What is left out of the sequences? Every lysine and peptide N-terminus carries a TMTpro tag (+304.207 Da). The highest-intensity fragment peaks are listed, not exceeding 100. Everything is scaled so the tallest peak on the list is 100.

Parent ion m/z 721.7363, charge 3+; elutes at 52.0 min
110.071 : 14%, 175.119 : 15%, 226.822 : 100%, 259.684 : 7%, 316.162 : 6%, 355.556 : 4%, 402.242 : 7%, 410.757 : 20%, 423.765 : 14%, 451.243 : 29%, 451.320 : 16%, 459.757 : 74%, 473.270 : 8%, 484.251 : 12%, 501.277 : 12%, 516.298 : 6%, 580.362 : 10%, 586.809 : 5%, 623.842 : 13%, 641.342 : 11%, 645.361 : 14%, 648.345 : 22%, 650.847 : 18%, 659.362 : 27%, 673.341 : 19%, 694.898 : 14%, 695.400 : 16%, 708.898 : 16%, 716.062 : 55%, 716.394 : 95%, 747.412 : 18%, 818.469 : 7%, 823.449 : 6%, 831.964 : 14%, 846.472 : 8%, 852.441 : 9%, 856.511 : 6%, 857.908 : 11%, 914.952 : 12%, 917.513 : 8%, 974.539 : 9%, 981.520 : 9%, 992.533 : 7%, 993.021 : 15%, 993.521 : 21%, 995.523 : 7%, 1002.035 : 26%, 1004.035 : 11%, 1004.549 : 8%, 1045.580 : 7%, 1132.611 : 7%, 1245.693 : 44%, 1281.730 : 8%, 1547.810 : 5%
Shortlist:
1. RRGEDISAGAVVFPAGTR (confidence 99%)
Precursor mass error: -0.5 ppm
Explained intensity: 54%
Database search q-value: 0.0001
Order not fixed by the main ion series: R1-E4, P14-T17
Annotation: precursor-NH3+++ M+1 = 716.394, b5++ = 459.757, precursor-NH3+++ = 716.062, y13 = 1245.693, b5-NH3++ = 451.243, b10++ = 659.362, y6 = 648.345, y7 = 747.412, b10-NH3++ = 650.847, b11++ = 708.898, y1 = 175.119, b13++ = 831.964, b9++ = 623.842, y5 = 501.277, y5-NH3 = 484.251, y10 = 974.539, y9 = 917.513, b4++ = 402.242, y12 = 1132.611, y11 = 1045.580, b6++ = 516.298, y3-NH3 = 316.162, b13-NH3++ = 823.449

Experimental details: The peptides result from digestion with trypsin. The experiment used Orbitrap Fusion Lumos as its mass spectrometer.